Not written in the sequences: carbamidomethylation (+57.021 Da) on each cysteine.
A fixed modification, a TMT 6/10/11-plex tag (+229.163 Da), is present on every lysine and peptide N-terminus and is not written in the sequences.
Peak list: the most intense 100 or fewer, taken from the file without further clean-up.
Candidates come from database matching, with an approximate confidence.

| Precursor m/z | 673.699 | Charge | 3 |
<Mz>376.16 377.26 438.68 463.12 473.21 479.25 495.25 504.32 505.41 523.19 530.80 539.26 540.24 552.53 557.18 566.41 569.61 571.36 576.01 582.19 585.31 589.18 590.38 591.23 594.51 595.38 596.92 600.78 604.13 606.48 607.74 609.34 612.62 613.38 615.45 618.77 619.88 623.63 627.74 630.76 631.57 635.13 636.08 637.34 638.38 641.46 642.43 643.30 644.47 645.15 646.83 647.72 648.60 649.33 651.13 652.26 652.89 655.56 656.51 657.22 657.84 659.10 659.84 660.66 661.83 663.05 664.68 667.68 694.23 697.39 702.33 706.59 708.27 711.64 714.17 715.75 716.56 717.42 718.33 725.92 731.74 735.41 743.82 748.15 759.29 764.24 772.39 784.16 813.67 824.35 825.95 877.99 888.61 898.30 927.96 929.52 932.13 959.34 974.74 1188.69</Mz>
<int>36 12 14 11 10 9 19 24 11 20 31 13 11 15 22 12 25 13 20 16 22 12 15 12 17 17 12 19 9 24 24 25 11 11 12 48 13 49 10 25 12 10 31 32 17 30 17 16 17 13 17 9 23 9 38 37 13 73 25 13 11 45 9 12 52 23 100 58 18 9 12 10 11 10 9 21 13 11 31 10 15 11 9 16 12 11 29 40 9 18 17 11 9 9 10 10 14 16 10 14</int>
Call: RTELFIAAEGIHTGQF - confident, 98%
Mods: only the fixed ones
Elemental formula: C89[13C]4H144N23[15N]O26
Bond coverage: 5 of 15
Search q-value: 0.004
Precursor neutral mass: 2018.075 Da
Peak assignments:
parent-H2O 3+: 667.68
b15 3+: 618.77
b7 2+: 530.80
y9: 959.34
y6 or y13 2+: 702.33
b8 2+: 566.41
y7: 759.29
y5: 589.18

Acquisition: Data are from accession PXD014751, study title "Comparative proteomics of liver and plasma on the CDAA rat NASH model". Organism: Rattus norvegicus. Conditions of this sample: strain: Han Wistar (RjHan:WI); time: 12 weeks on diet; diet: CDAA and CSAA animals mixed in one TMT plex. enzyme=trypsin. Instrument: Orbitrap Fusion Lumos, CID. Fragment masses are of low resolution, good to about 0.5 m/z.